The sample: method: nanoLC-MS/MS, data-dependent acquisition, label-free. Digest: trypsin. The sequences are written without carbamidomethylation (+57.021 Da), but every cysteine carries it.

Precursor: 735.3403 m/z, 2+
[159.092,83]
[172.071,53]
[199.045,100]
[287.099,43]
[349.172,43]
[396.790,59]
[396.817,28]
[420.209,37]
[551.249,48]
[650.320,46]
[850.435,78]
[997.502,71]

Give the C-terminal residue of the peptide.
It is lysine (K).

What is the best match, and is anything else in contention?
NGDWFSIVMASDK
Posterior probability: 99%
Alternative assignments: none

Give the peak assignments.
159.092: imm. W | 172.071: b2 | 287.099: b3 | 349.172: y3 | 420.209: y4 | 551.249: y5 | 650.320: y6 | 850.435: y8 | 997.502: y9

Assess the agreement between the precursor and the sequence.
m/z (calc) = 735.3401; error = +0.3 ppm.